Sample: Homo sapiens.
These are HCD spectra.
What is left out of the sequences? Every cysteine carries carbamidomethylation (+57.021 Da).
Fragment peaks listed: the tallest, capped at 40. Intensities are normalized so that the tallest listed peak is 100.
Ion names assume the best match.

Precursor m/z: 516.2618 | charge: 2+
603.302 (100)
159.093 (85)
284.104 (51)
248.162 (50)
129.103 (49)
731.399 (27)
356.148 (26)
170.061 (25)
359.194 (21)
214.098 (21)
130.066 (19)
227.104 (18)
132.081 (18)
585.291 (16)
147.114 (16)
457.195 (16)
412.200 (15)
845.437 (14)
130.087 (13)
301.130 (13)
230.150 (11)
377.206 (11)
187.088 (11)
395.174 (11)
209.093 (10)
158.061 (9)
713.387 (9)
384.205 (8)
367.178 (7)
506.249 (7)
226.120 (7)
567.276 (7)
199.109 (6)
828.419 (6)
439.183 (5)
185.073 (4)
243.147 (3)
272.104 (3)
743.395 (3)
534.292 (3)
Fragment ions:
| m/z | ion |
|---|---|
| 129.103 | y1-H2O |
| 130.087 | y1-NH3 |
| 147.114 | y1 |
| 159.093 | immonium W |
| 199.109 | int(PE-CO) |
| 209.093 | int(PE-H2O) |
| 227.104 | int(PE) |
| 230.150 | y2-H2O |
| 243.147 | int(NK) |
| 248.162 | y2 |
| 284.104 | b2-NH3 |
| 301.130 | b2 |
| 356.148 | int(PEE) |
| 359.194 | y3-H2O |
| 377.206 | y3 |
| 412.200 | b3-NH3 |
| 457.195 | int(PEET) |
| 506.249 | y4 |
| 585.291 | y5-H2O |
| 603.302 | y5 |
| 713.387 | y6-H2O |
| 731.399 | y6 |
| 828.419 | y7-NH3 |
| 845.437 | y7 |
Match: WNKPEETK
Assignment confidence: firm
Alternative assignments: none
Mods: none | Chemical formula: C46H70N12O15 | Monoisotopic mass: 1030.5084 Da | Matched intensity: 79% | Species: Homo sapiens